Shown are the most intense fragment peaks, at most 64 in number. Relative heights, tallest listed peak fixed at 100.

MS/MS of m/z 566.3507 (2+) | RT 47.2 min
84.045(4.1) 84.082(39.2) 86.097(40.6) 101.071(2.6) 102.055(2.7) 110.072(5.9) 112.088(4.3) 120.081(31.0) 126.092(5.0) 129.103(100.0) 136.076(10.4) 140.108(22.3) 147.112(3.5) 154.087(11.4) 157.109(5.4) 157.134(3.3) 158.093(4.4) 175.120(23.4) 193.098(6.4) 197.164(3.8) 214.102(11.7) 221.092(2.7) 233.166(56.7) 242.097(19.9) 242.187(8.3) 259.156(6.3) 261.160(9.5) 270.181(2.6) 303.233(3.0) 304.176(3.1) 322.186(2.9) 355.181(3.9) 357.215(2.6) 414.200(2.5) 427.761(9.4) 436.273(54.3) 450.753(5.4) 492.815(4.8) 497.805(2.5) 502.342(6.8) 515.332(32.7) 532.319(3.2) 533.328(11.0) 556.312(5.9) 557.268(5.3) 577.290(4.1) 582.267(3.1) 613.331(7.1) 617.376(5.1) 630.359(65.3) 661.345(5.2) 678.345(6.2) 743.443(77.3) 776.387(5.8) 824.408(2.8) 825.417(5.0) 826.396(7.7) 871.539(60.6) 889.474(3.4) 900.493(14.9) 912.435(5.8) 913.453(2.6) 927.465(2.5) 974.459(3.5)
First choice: FIKIDGK(prop)VR (60%) / FLKIDGK(prop)VR (25%) / something unlisted (15%)
Leucine and isoleucine cannot be told apart here.
Neutral mass: 1130.687 Da
Fragment matches (best match): 175.120 = y1, 515.332 = y4, 630.359 = y5, 743.443 = y6, 871.539 = y7, 436.273 = y7(2+), 492.815 = y8(2+), 261.160 = b2, 502.342 = b4, 157.109 = y1-H2O, 158.093 = y1-NH3, 613.331 = y5-NH3, 427.761 = y7-NH3(2+), 233.166 = a2, 242.187 = IK internal, 357.215 = KID internal, 84.082 = imm K-NH3, 86.097 = imm L/I, 112.088 = imm R-NH3, 120.081 = imm F

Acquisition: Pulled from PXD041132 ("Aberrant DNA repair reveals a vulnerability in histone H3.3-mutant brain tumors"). Species of origin: Homo sapiens. The sample: strain: U2OS; material: cells (histone gel bands from total extract). The protease used was trypsin. Mass spectrometer Q Exactive HF, fragmentation HCD.